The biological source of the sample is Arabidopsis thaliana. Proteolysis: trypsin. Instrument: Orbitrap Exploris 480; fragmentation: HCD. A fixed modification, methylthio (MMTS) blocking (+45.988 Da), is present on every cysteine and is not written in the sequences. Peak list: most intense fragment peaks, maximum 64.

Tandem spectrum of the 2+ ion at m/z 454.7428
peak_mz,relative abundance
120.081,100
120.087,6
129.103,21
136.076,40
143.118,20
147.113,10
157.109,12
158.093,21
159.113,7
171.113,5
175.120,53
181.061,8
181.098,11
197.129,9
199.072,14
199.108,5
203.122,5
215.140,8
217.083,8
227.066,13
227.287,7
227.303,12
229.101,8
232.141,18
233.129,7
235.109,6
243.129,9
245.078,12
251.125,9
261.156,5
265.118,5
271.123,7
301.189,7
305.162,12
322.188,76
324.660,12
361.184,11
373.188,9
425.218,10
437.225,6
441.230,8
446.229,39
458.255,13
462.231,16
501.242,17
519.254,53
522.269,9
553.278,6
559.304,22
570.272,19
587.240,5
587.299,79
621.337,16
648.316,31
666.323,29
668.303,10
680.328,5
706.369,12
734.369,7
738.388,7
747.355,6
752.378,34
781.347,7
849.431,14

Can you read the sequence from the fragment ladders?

With m/z 454.7428 and charge 2+, the precursor has a neutral mass of 907.471 Da.

For the y series, read from the C-terminus and start from water plus a proton (19.018):
y1 175.120: +156.102 = R
y2 322.188: +147.068 = F
y4 522.269: +200.081 = perhaps A + E (order unknown)
y5 621.337: +99.068 = V
y6 752.378: +131.041 = M
MH+ minus the last y ion: 156.10 = R

b-ion ladder, read starting at the N-terminus, from a single proton (1.007):
b 458.255: +457.248 = a gap, not read here
b 587.299: +129.044 = E
b 734.369: +147.070 = F
End of the b ladder to MH+ - H2O: 156.10 = R

Across the two ladders, b 458.255 to the complement of y 522.269: 71.04 = A

Peptide: RMVAEFR | calculated mass: 907.470 Da.

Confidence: 99%
Fragment annotation:
ion	m/z
Imm-F	120.081
internal VA-CO	143.118
y1-H2O	157.109
y1-NH3	158.093
internal VA	171.113
y1	175.120
b2-NH3	271.123
y2-NH3	305.162
y2	322.188
b4-NH3	441.230
precursor-NH3 2+	446.229
b4	458.255
y4	522.269
a5	559.304
b5-NH3	570.272
b5	587.299
y5	621.337
a6	706.369
b6	734.369
y6	752.378